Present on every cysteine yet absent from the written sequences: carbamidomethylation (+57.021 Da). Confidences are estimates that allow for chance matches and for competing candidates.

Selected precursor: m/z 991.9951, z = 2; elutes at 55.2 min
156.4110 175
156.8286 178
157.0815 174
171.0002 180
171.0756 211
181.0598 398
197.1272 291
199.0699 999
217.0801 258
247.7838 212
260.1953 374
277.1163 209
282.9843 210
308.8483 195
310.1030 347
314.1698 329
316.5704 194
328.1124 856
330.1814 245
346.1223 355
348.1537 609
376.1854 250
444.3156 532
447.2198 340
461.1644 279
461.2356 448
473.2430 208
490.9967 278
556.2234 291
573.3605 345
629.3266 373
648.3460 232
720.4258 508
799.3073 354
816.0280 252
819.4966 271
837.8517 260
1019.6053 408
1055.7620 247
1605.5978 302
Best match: ESELDNEFSIVFEALLK (confident)
PTMs: none
Molecular formula: C90H139N19O31
Monoisotopic mass: 1981.9884 Da
Intensity explained: 59%
Bonds covered: 8 of 16
Source protein: UDP-N-acetylglucosamine--N-acetylmuramyl-(pentapeptide) pyrophosphoryl-undecaprenol N-acetylglucosamine transferase (murG, A5FIY3)
Position in protein: 313-329
Precursor neutral mass: 1981.976 Da
Order not shown by the fragments: E1-S2, L4-F8, S9-I10, A14-L15, L16-K17
Marked peaks: 199.0699 b_2-H2O, 328.1124 b_3-H2O, 348.1537 FEA internal, 444.3156 y_4, 720.4258 y_6, 461.2356 FEAL internal, 1019.6053 y_9, 260.1953 y_2, 346.1223 b_3, 799.3073 b_7-H2O, 573.3605 y_5, 447.2198 VFEA internal, 314.1698 EAL internal, 556.2234 b_5-H2O, 819.4966 y_7, 217.0801 b_2, 376.1854 VFE internal, 277.1163 EF internal

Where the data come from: Species sampled: Flavobacterium johnsoniae UW101. The sample: strain: UW101; material: soluble fraction; extract: SDS-PAGE gel bands, trypsin digest. The peptides come from proteins digested with trypsin. Instrument | Orbitrap Fusion Lumos.